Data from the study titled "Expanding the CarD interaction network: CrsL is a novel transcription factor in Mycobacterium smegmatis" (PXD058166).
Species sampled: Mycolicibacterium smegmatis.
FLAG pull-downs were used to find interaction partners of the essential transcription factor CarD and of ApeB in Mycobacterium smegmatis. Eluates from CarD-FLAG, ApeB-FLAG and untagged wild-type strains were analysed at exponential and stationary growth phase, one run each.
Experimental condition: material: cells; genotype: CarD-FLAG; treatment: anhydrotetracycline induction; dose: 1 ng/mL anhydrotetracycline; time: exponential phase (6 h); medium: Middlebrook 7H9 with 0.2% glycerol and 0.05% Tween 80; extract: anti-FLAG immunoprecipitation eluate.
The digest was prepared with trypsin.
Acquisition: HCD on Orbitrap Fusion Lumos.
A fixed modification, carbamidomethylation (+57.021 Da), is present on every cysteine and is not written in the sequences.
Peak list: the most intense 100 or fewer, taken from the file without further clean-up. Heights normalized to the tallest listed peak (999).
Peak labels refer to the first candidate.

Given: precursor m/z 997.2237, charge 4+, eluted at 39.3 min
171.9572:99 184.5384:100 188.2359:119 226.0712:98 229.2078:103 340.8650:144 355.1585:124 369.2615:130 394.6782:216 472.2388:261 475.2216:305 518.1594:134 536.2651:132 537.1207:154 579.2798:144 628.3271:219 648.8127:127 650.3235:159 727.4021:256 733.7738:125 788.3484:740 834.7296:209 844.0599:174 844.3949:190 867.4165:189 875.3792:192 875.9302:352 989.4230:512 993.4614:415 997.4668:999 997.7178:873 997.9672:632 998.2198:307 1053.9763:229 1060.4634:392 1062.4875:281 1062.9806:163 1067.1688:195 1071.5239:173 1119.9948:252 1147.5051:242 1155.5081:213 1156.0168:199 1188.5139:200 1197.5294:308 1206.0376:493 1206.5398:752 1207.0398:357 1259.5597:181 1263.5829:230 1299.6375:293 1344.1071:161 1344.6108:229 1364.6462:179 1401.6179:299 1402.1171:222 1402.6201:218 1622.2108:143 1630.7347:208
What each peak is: y4 475.2216, y7 +PTD 788.3484, y7++ 394.6782, y8 +S 875.3792, y9 +N 989.4230, y10 +A 1060.4634, y11 +Q 1188.5139, y12 +A 1259.5597, y16++ 875.9302, y19++ +EED 1062.4875, y20++ +D 1119.9948, y21++ +A 1155.5081, y22++ +T 1206.0376, y24++ +YL 1344.1071, y25++ +D 1401.6179, b4 472.2388, b6 +GV 628.3271, b7 +V 727.4021, b10 +TDQ 1071.5239, b10++ 536.2651, b12 +ID 1299.6375, b12++ 650.3235, y16-NH3++ 867.4165, y19-NH3++ 1053.9763, y22-NH3++ 1197.5294, y19++ M+1 1062.9806, y21++ M+1 1156.0168, y22++ M+1 1206.5398, y22++ M+2 1207.0398, y24++ M+1 1344.6108, y25++ M+1 1402.1171, y25++ M+2 1402.6201
Top candidate: KVEN(deam)GVVTDQIDYLTADEEDRHVVAQANSPTDENGR
ID confidence: probable
Close rivals: none
Modifications: deamidation on N4 | Elemental formula: C165H261N49O66 | Mass error: +2.1 ppm | Explained intensity: 58% | Backbone bonds with an ion: 18 of 35 | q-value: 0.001 | Protein match: DNA-directed RNA polymerase subunit beta (rpoB, P60281) | Position in protein: 509-544 | Organism: Mycolicibacterium smegmatis | Measured neutral mass: 3984.866 Da | Residues whose order the peaks leave open: K1-N4, G5-V6, T8-Q10, Y13-L14, E18-D20, R21-V24, P30-D32, E33-R36